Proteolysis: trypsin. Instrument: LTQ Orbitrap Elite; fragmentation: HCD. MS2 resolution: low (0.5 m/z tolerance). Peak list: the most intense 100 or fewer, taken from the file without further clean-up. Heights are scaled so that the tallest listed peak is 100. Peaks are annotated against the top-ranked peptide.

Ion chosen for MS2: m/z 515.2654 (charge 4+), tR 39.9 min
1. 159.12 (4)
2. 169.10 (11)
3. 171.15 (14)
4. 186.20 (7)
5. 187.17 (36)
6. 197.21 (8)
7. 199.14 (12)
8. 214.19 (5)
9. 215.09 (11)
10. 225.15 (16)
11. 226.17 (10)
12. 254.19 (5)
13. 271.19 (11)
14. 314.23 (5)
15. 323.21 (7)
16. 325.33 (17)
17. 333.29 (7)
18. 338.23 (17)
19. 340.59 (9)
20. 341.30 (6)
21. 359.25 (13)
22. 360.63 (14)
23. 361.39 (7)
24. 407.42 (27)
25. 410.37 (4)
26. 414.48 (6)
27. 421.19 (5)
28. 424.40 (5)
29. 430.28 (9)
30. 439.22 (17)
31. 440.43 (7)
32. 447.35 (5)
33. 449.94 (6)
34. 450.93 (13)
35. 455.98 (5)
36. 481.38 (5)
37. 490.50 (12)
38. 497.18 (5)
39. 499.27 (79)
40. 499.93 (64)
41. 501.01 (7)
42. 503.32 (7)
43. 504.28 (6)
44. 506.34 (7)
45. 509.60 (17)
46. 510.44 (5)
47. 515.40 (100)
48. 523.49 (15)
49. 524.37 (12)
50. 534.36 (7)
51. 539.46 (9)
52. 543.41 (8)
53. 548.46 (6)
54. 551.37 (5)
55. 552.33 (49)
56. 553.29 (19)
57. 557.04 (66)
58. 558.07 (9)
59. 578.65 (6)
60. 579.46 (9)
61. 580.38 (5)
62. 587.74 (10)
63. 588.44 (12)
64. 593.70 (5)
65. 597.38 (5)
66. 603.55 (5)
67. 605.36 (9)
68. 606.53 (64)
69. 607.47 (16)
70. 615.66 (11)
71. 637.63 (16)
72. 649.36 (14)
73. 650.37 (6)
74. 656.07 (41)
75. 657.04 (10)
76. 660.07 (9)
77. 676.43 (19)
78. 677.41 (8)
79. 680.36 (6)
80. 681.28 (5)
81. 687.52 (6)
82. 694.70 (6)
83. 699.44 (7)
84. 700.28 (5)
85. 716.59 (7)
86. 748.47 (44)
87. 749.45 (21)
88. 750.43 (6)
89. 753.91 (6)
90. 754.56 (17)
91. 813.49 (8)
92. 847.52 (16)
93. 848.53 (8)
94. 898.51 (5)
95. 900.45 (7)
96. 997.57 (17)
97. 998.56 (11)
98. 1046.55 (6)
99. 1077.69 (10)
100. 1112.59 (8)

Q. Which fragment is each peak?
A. 333.29 y2 +WK | 447.35 y3 +N | 605.36 y5 +TG | 676.43 y6 +A | 813.49 y7 +H | 407.42 y7^2 | 900.45 y8 +S | 450.93 y8^2 | 997.57 y9 +P | 499.27 y9^2 | 1112.59 y10 +D | 557.04 y10^2 | 606.53 y11^2 +V | 656.07 y12^2 +V | 753.91 y14^2 +PV | 215.09 b2 +DV | 439.22 b4 +SH | 552.33 b5 +L | 649.36 b6 +P | 325.33 b6^2 | 748.47 b7 +V | 847.52 b8 +V | 424.40 b8^2 | 430.28 y3-17 | 597.38 y11-18^2 | 421.19 b4-18 | 534.36 b5-18 | 187.17 a2 | 159.12 immonium W | 553.29 b5 M+1 | 650.37 b6 M+1 | 677.41 y6 M+1 | 749.45 b7 M+1 | 848.53 b8 M+1 | 998.56 y9 M+1

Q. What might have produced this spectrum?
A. DVSHLPVVVDPSHATGNWK
Certainty: very high, 99%

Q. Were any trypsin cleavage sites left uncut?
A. No missed sites.

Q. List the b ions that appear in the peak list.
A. b2, b4, b5, b6, b7 and b8.